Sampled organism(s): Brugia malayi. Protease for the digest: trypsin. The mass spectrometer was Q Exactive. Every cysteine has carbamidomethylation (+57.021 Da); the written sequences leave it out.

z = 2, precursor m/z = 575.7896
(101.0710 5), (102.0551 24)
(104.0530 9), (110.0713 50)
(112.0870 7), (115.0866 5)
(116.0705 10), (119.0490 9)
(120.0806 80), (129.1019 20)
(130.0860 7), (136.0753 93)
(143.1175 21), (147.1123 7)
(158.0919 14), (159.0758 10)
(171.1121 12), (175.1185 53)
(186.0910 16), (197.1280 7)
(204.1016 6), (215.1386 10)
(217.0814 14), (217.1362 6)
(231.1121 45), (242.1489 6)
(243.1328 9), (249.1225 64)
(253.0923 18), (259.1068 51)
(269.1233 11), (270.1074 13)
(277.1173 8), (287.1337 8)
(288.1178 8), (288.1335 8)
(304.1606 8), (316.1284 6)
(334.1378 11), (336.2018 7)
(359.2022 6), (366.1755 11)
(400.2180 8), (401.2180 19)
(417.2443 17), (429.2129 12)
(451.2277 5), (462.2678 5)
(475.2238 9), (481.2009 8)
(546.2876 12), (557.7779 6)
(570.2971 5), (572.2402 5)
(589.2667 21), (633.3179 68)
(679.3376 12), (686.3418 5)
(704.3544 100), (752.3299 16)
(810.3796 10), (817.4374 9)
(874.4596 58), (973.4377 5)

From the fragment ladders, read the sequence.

The 2+ precursor at m/z 575.7896 corresponds to a neutral mass of 1149.565 Da.

Reading the y ions from the C-terminus, with water plus a proton (19.018) as the start:
y1 175.1185: +156.1007 = R
y2 304.1606: +129.0421 = E
y3 417.2443: +113.0837 = L/I
y4 546.2876: +129.0433 = E
y5 633.3179: +87.0303 = S
y6 704.3544: +71.0365 = A
y7 817.4374: +113.0830 = L/I
y8 874.4596: +57.0222 = G
From the last y ion to the whole peptide (MH+): 276.11 = a gap consistent with E + F

b ions in order from the N-terminus, measured from a proton (1.007):
b2 277.1173: +276.1100 = a gap consistent with E + F
b3 334.1378: +57.0205 = G

The steps fix {276.1100}GLASELER, where a mass stands for residues that they leave open. Any L could be I.

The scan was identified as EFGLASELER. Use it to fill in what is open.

The gap of 276.1100 is EF, calculated 276.111.
Peptide mass: 1149.567 Da (calculated).

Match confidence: 0.99
Matched peaks:
y6: 704.35
immonium F: 120.08
y5: 633.32
a2: 249.12
y8: 874.46
y1: 175.12
b2-H2O: 259.11
a1: 102.06
internal GL-CO: 143.12
y3: 417.24
internal SE: 217.08
y1-NH3: 158.09
internal ASE-H2O: 270.11
y4: 546.29
internal GL: 171.11
b4-H2O: 429.21
b3: 334.14
internal AS: 159.08
internal EL-CO: 215.14
y7: 817.44
internal EL: 243.13
b2: 277.12
y2: 304.16
y2-NH3: 287.13
y3-NH3: 400.22
internal ASE: 288.12
immonium R-NH3: 112.09
b3-H2O: 316.13
internal GLA: 242.15
y6-H2O: 686.34
Likely also present: VVHDIDMYYNGNER, 3+, precursor 575.59. Ions: b3 336.20, b4 451.23, y4 475.22, y5 589.27, b6 679.34, y6 752.33, b7 810.38, b8 973.44